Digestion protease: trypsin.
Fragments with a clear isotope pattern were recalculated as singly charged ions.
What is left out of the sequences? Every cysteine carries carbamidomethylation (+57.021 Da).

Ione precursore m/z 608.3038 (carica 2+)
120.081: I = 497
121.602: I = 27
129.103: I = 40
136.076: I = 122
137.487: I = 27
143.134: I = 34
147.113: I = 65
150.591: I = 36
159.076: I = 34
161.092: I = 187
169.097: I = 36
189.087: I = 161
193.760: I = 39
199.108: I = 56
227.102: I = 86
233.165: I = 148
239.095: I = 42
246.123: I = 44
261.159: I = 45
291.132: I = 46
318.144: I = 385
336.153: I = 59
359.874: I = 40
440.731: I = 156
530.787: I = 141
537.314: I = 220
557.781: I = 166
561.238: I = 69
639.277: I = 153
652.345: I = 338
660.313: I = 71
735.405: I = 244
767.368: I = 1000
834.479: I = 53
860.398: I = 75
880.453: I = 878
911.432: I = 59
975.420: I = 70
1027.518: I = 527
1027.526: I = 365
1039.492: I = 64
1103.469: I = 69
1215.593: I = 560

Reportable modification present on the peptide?
No, nothing to report.

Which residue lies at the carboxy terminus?
Lysine, written K.

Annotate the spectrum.
- y1, 147.113
- y4, 537.314
- y5, 652.345
- y6, 767.368
- y7, 880.453
- y7^2+, 440.731
- y8, 1027.518
- y9^2+, 557.781
- b2, 189.087
- b3, 336.153
- y1-H2O, 129.103
- b3-H2O, 318.144
- a2, 161.092
- precursor, 1215.593
- FL-CO internal, 233.165
- FL internal, 261.159
- imm F, 120.081

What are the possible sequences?
TSFLDDSFRK (prob. 0.99)

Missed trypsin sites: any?
The peptide has 1, after R9.

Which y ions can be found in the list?
y1, y4, y5, y6, y7, y8 and y9.

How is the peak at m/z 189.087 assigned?
For m/z 189.087, the assignment is b2: the first 2 residues (TS), charge 1+.